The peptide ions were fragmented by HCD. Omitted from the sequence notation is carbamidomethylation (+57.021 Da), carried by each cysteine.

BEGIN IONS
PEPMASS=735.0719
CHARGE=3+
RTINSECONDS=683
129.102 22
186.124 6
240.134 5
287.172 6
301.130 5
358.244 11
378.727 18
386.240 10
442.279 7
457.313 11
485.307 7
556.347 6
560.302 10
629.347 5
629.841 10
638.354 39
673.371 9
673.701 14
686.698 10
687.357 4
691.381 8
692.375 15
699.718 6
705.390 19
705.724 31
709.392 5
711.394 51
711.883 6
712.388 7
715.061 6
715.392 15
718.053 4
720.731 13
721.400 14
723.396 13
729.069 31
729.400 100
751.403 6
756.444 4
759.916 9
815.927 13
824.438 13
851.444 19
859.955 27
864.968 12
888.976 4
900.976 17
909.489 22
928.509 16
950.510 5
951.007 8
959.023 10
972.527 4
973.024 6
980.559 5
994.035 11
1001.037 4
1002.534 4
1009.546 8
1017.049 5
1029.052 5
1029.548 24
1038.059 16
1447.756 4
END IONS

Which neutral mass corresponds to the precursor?
Taking the proton mass 1.00728 off the m/z and then multiplying by 3 gives 2202.194 Da.

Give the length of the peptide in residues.
The peptide is 20 residues long.

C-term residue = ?
A, alanine.

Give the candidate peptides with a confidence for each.
KGTVVAEKDRPHEGTRPVRA (confident)

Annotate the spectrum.
729.400 precursor-NH3+++
638.354 y11++
729.069 precursor-H2O+++
859.955 y15++
1029.548 y19-NH3++
909.489 y16++
851.444 y15-NH3++
378.727 y7++
900.976 y16-NH3++
928.509 b9
1038.059 y19++
692.375 y19+++
673.701 y18+++ 13C
824.438 y14++
815.927 y14-NH3++
358.244 a4
457.313 a5
959.023 y17++
386.240 b4
560.302 y10++
629.841 y11-NH3++
673.371 y18+++
759.916 y13++
951.007 y17-NH3++ 13C
1009.546 y18++
485.307 b5
442.279 y4
287.172 b3
751.403 y13-NH3++
556.347 b6
186.124 b2
629.347 y11-H2O++
950.510 y17-NH3++
1029.052 y19-H2O++
1001.037 y18-NH3++
1447.756 b13
687.357 y12-NH3++
756.444 y7